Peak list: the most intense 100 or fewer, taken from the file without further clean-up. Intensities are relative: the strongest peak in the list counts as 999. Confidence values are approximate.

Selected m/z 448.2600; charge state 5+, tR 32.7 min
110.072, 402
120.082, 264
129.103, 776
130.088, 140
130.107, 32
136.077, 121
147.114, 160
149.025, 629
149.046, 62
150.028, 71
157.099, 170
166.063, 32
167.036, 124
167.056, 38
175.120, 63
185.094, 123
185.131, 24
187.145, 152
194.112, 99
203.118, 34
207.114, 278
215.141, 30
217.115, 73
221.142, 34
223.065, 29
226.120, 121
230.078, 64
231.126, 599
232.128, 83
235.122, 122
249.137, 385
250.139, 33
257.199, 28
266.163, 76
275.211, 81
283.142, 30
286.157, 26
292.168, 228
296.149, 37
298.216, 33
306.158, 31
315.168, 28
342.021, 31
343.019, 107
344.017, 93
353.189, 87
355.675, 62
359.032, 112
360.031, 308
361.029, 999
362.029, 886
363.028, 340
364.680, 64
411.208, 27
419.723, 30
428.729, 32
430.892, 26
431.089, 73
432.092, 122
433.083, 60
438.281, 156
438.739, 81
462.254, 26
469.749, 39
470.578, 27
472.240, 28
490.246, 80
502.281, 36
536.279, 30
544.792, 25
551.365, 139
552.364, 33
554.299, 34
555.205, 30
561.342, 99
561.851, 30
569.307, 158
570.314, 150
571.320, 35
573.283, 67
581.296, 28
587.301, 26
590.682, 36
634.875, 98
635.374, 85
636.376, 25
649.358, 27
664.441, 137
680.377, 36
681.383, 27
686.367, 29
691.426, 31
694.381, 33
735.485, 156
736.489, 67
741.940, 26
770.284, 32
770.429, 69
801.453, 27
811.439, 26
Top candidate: KHPSPAHTLFSGNKALLYKK
P(correct): 99%
Modified residues: none
Elemental formula: C104H165N29O26
Mass error: +6.9 ppm
Matched intensity: 33%
Source protein: Protein N-terminal asparagine amidohydrolase (NTAN1, Q96AB6)
Organism: Homo sapiens
Observed mass: 2236.264 Da
Peak identities: 110.072 (H immonium); 120.082 (F immonium); 129.103 (y1-H2O); 130.088 (y1-NH3); 130.107 (y1-H2O iso1); 136.077 (Y immonium); 147.114 (y1); 217.115 (b4-NH3++); 249.137 (b2-NH3); 250.139 (b2-NH3 iso1); 257.199 (y2-H2O); 266.163 (b2); 275.211 (y2); 286.157 (b8+++); 298.216 (internal-ALL); 306.158 (internal-PAH); 419.723 (b8-H2O++); 428.729 (b8++); 438.281 (y3); 490.246 (internal-PSPAH); 551.365 (y4); 552.364 (y4 iso1); 561.342 (y10++); 634.875 (y11++); 635.374 (y11++ iso1); 664.441 (y5); 691.426 (y12++); 735.485 (y6); 736.489 (y6 iso1); 741.940 (y13++)

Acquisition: This sample is of Homo sapiens origin. Peptides were produced with trypsin as the protease. Fragmentation was done with HCD.